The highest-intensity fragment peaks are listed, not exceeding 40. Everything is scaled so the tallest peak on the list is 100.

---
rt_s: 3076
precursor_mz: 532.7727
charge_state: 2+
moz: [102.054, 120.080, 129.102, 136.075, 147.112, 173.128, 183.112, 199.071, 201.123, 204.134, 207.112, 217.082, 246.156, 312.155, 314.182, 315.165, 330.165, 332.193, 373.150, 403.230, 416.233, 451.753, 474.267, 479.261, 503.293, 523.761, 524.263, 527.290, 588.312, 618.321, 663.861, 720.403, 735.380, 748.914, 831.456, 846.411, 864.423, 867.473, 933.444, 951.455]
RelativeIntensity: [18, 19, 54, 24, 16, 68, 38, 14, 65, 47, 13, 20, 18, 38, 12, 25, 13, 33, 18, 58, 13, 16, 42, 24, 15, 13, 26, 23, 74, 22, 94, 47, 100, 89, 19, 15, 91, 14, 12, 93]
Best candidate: LSEFNAAQGK
ID confidence: 99%
Formula: C46H73N13O16; Precursor mass error: +1.0 ppm; Explained intensity: 69%; Cleavages seen: 9 of 9; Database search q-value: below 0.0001; Source protein: DUF1307 domain-containing protein (CLOSTASPAR_01550, C0CX29); Taxon: [Clostridium] asparagiforme
Identified fragments:
y1 147.112
y2 204.134
y3 332.193
y4 403.230
y5 474.267
y6 588.312
y7 735.380
y8 864.423
y9 951.455
b2 201.123
b3 330.165
y1-18 129.102
y3-18 314.182
y3-17 315.165
y8-18 846.411
y9-18 933.444
b2-18 183.112
b3-18 312.155
a2 173.128
precursor-18(2+) 523.761
precursor-17(2+) 524.263
int. SE-18 199.071
int. SE 217.082
Imm-E 102.054
Imm-F 120.080

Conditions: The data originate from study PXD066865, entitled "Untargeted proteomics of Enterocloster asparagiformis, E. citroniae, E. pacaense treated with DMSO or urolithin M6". Recorded for this sample: material: cell lysate; treatment: vehicle (DMSO); time: 4 h. Digestion was done with trypsin. Instrument: Orbitrap Fusion.